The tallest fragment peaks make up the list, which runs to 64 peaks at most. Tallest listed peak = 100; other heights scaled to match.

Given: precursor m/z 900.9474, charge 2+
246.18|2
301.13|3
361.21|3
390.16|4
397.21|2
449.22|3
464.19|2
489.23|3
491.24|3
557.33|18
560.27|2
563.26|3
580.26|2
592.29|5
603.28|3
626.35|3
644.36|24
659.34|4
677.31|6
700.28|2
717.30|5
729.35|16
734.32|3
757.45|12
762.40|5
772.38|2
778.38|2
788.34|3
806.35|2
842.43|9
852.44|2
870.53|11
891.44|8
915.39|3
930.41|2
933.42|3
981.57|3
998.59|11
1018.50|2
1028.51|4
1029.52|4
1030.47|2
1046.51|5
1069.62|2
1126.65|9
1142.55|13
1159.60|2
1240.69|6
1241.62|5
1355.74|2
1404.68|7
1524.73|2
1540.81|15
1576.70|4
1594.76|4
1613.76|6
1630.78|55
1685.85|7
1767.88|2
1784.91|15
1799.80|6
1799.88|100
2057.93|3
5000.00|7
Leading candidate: GLPEYVNWLHTQGMR
Probability correct: 0.99
Modified residues: none; Elemental formula: C81H121N23O22S; Precursor error: +1.4 ppm; Share of listed intensity explained: 30%; Cleavages seen: 9 of 14; From protein: Maltase (D4NWF4); Observed mass: 1799.880 Da; Order not shown by the fragments: G1-L2, P3-E4, Q12-R15
Peak annotations: 491.24 = y4 | 592.29 = y5 | 729.35 = y6 | 842.43 = y7 | 1028.51 = y8 | 1142.55 = y9 | 1241.62 = y10 | 1404.68 = y11 | 1630.78 = y13 | 397.21 = b4 | 560.27 = b5 | 659.34 = b6 | 563.26 = y9-NH3++ | 1613.76 = y13-NH3 | 390.16 = PEY internal | 489.23 = PEYV internal | 603.28 = PEYVN internal | 1029.52 = y8 iso1

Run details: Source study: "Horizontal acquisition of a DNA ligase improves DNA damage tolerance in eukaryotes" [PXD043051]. Sample from Adineta vaga. Enzyme: trypsin. Acquired on timsTOF Pro.